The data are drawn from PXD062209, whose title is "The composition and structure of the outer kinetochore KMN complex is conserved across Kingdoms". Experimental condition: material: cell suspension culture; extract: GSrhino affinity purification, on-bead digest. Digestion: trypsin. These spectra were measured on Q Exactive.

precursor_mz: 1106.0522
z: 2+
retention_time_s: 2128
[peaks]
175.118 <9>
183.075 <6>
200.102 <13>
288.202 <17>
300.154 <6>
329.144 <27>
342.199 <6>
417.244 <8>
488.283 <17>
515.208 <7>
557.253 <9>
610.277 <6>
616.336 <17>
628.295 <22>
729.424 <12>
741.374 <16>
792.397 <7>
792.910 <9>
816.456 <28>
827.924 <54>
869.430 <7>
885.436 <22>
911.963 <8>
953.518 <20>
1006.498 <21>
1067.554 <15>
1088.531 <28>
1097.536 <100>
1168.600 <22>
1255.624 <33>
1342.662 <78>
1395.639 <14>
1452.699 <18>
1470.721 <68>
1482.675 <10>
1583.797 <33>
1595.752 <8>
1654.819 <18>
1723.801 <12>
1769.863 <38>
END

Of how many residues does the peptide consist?
Number of residues: 20.

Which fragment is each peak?
1097.54 (precursor-NH3 2+); 1342.66 (y12); 1470.72 (y13); 827.92 (y15 2+); 1769.86 (y16); 1583.80 (y14); 1255.62 (y11); 816.46 (y7); 329.14 (b3); 628.30 (b6); 885.44 (y16 2+); 1168.60 (y10); 1006.50 (y18 2+); 953.52 (y8); 1654.82 (y15); 1452.70 (y13-H2O); 288.20 (y2); 616.34 (y5); 488.28 (y4); 741.37 (b7); 1067.55 (y9); 1395.64 (b13); 200.10 (b2); 729.42 (y6); 1723.80 (b16); 1482.68 (b14); 175.12 (y1); 557.25 (b5); 1595.75 (b15); 417.24 (y3); 869.43 (b8); 792.40 (y14 2+); 183.08 (b2-NH3); 300.15 (int. IDA); 610.28 (b6-H2O)

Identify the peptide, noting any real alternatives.
AQEIDALQSSTNHSLQAELR (0.99)

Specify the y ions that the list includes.
y1, y2, y3, y4, y5, y6, y7, y8, y9, y10, y11, y12, y13, y14, y15, y16 and y18.

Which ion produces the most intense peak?
The peak at m/z 1097.536 comes from precursor-NH3 2+, that is, the whole peptide after loss of ammonia.

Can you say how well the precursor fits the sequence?
The theoretical value, m/z 1106.0536, yields a relative error of -1.3 ppm.